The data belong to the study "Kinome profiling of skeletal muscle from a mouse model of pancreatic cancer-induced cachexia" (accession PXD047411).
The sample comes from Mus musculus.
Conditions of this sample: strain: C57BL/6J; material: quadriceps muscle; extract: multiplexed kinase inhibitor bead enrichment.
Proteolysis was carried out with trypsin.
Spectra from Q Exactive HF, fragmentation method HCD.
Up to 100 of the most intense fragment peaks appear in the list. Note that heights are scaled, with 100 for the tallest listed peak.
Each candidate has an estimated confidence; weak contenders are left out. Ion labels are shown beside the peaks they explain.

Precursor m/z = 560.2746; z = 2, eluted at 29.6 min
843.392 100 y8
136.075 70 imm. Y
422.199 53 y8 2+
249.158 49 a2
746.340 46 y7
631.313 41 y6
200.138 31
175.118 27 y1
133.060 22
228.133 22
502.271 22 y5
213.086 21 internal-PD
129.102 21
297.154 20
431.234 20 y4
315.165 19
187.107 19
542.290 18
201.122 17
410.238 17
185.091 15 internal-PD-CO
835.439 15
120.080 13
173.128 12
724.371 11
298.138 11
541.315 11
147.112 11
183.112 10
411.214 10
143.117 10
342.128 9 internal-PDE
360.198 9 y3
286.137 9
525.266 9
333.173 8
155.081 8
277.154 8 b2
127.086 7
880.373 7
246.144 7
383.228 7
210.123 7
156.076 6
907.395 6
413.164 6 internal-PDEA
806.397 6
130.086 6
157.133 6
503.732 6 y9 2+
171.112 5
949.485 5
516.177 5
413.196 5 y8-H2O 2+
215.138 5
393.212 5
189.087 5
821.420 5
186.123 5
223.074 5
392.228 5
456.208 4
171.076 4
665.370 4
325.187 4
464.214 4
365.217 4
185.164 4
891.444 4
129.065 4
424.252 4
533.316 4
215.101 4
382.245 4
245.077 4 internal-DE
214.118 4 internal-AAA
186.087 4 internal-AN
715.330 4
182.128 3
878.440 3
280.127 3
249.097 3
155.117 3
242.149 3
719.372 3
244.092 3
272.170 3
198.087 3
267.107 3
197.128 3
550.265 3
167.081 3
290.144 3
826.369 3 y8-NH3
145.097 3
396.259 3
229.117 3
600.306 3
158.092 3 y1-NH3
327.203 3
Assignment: IYPDEAAANR (99%)
Calculated monoisotopic mass: 1118.5356 Da
Explained intensity: 47%
Source protein: AMP deaminase 1 (Ampd1, Q3V1D3)
Protein positions: 215-224
Species: Mus musculus
Measured neutral mass: 1118.535 Da